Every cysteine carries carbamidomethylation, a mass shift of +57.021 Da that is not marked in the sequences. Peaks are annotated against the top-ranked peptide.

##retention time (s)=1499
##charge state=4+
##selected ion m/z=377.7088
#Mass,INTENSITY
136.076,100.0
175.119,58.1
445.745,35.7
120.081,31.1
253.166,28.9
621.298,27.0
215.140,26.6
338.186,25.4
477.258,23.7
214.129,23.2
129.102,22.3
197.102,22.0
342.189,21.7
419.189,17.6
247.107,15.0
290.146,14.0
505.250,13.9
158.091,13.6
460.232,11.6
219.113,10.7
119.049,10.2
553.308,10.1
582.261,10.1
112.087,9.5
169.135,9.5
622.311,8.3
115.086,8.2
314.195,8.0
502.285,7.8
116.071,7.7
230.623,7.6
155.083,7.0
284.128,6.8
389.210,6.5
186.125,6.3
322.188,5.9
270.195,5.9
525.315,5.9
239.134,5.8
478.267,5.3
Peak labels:
175.119	y1
338.186	y2
621.298	y5
389.210	y6^2
445.745	y7^2
502.285	y8^2
214.129	b2
342.189	b3
505.250	b4
158.091	y1-NH3
197.102	b2-NH3
314.195	a3
477.258	a4
155.083	internal PG
112.087	immonium R-NH3
136.076	immonium Y
Proposed sequence: GRQYLLRPGEYR
Match confidence: 0.99
Could also be: none
Mass error: +0.4 ppm; Bond coverage: 8 of 11; Observed mass: 1506.806 Da; Order taken from the database: G1-R2, P8-E10

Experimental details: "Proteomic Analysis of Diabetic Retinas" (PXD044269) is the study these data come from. Sampled organism(s): Mus musculus. The sample: strain: C57BL/6J; material: retina; extract: global proteome (no glycan enrichment). Enzyme: trypsin. The fragmentation method was HCD, and the measurements were made on LTQ Orbitrap Velos.